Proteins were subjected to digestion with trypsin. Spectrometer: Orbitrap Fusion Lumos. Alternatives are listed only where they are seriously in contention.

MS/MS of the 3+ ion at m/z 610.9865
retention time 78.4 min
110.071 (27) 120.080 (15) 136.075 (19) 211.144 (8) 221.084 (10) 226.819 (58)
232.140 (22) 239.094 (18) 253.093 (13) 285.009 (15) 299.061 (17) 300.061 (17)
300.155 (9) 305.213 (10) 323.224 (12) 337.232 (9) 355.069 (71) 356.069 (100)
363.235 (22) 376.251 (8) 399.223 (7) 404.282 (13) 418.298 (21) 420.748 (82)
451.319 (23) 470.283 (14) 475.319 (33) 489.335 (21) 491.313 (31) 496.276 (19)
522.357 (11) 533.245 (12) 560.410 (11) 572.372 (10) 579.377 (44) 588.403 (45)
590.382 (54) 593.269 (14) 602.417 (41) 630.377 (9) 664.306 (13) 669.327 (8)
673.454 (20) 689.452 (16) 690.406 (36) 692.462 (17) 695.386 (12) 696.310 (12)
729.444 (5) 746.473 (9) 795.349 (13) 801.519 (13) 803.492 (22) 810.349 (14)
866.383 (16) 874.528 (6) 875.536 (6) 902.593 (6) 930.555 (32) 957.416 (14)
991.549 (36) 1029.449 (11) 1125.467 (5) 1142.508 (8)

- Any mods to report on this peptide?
  Yes, the peptide bears a TMTpro tag on the N-terminus.

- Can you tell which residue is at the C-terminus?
  Residue: arginine (R).

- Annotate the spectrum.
  232.14 y2, 533.25 y4, 696.31 y5, 810.35 y6, 957.42 y7, 1142.51 y9, 404.28 b1, 491.31 b2, 590.38 b3, 689.45 b4, 746.47 b5, 874.53 b6, 1125.47 y9-17, 572.37 b3-18, 120.08 imm(F), 136.08 imm(Y), 305.21 tag ion, 875.54 b6 isotope

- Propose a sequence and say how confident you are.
  [TMTpro]-VSVVGQFNYWDGR
Probability correct: 99%
Likely also present: [TMTpro]-ALIAQEPLLGAK[TMTpro]/3 at m/z 611.39, with 451.32 y1, 489.34 b2, 522.36 y2, 579.38 y3, 602.42 b3, 673.45 b4, 692.46 y4, 902.59 y6, 930.56 b6